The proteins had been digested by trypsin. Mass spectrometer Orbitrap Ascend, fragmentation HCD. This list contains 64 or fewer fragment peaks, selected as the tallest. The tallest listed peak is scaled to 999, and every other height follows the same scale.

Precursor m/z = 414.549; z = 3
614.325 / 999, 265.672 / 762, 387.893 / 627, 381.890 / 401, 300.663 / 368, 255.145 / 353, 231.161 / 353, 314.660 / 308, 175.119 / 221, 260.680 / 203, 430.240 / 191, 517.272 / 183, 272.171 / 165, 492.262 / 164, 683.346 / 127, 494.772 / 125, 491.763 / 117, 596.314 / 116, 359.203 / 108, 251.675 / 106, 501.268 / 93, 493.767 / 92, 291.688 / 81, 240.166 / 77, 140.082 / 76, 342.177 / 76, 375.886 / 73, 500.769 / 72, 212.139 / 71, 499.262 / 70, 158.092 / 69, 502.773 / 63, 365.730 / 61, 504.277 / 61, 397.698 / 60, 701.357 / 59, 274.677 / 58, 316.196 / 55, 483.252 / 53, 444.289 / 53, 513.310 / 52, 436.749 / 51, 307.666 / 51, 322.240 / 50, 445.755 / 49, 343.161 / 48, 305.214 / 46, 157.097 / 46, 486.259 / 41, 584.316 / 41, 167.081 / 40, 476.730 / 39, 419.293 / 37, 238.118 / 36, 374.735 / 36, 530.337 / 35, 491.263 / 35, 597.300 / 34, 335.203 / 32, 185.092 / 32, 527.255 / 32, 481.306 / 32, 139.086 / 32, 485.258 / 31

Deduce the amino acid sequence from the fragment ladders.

The precursor at m/z 414.549, charge 3+, has a neutral mass of 1240.625 Da.

y fragments, read from the C-terminus, starting with one water and one proton (19.018):
y1 175.119: +156.101 = R
y2 272.171: +97.052 = P
y3 359.203: +87.032 = S
y4 430.240: +71.037 = A
y5 517.272: +87.032 = S
y6 614.325: +97.053 = P
Last y ion to whole peptide (MH+): 627.31 = a gap that fits C(+57.02) + Y, after taking off the terminal +304.21 (order open)

Sequence with mass gaps: (627.31 Da)PSASPR.

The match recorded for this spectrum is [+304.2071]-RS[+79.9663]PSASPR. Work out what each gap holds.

[+304.2071]-RS[+79.9663] accounts for the 627.31 gap (calc. 627.307).
Total: 1240.625 Da calculated, 1240.625 Da from the precursor.

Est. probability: 99%
Annotation: 175.119 [y_1+], 272.171 [y_2+], 359.203 [y_3+], 430.240 [y_4+], 517.272 [y_5+], 614.325 [y_6+], 307.666 [y_6++], 231.161 [b_1++], 314.660 [b_2++], 158.092 [y_1-NH3+], 255.145 [y_2-NH3+], 342.177 [y_3-NH3+], 499.262 [y_5-H2O+], 596.314 [y_6-H2O+], 597.300 [y_6-NH3+], 683.346 [y_7-H3PO4+], 530.337 [b_2-H3PO4+], 265.672 [b_2-H3PO4++], 397.698 [b_4-H2O++], 436.749 [b_6-H3PO4++], 476.730 [b_6-H2O++], 381.890 [precursor-H3PO4+++], 157.097 [internal-PS-CO], 167.081 [internal-PS-H2O], 185.092 [internal-PS], 343.161 [internal-PSAS], 305.214 [intact tag]